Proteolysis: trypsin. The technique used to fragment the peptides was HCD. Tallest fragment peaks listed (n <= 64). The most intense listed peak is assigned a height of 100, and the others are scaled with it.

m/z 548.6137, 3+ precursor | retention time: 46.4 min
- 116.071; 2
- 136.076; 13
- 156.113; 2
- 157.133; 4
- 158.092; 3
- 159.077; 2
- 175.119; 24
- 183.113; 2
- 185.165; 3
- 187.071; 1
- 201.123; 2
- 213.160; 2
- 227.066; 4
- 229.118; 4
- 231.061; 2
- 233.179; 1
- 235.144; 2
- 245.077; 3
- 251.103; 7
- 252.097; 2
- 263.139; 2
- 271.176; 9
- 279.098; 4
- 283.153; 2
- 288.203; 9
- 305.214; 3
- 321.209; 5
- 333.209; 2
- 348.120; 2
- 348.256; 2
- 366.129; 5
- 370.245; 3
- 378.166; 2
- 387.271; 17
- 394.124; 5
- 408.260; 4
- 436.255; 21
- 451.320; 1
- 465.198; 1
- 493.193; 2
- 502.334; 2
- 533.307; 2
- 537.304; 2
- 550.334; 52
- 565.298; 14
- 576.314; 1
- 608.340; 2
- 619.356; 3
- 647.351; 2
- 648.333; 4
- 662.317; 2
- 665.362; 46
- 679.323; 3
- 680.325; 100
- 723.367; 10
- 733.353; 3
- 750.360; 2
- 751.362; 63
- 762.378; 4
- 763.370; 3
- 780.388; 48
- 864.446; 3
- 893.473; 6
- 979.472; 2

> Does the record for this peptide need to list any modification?
Yes, modified as follows: a TMTpro tag on the N-terminus and deamidation on N7.

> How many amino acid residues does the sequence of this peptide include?
It contains 11 residues.

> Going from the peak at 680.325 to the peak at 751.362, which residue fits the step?
For a gap of 71.037, the match is alanine (A), with residue mass 71.037.

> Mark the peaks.
y1 +R = 175.12 | y2 +I = 288.20 | y3 +V = 387.27 | y4 +Y = 550.33 | y5 +N[Deamidated] = 665.36 | y6 +D = 780.39 | y7 +L = 893.47 | b1 +[TMTpro]-M = 436.26 | b2 +E = 565.30 | b3 +D = 680.33 | b4 +A = 751.36 | b5 +L = 864.45 | b6 +D = 979.47 | y1-NH3 = 158.09 | y2-NH3 = 271.18 | y3-NH3 = 370.25 | y4-NH3 = 533.31 | y5-NH3 = 648.33 | y6-H2O = 762.38 | b3-H2O = 662.32 | b4-H2O = 733.35 | a1 = 408.26 | a2 = 537.30 | a4 = 723.37 | int DA-CO = 159.08 | int VI-CO = 185.17 | int DA = 187.07 | int LD-CO = 201.12 | int VI = 213.16 | int ED-H2O = 227.07 | int LD = 229.12 | int DN[Deamidated] = 231.06 | int YV-CO = 235.14 | int ED = 245.08 | int N[Deamidated]Y-CO = 251.10 | int YV = 263.14 | int N[Deamidated]Y = 279.10 | int N[Deamidated]YV = 378.17 | int DN[Deamidated]Y = 394.12 | int DN[Deamidated]YV = 493.19 | imm Y = 136.08 | cleaved tag = 305.21

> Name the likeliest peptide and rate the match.
[TMTpro]-MEDALDN[Deamidated]YVIR (99%)

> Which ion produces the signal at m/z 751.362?
At m/z 751.362: b4, corresponding to the first 4 residues (MEDA), charge 1+.

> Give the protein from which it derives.
Propionyl-CoA carboxylase alpha chain, mitochondrial (Pcca, Q91ZA3), residues 462 to 472.

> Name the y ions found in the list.
y1, y2, y3, y4, y5, y6 and y7.

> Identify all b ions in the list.
b1, b2, b3, b4, b5 and b6.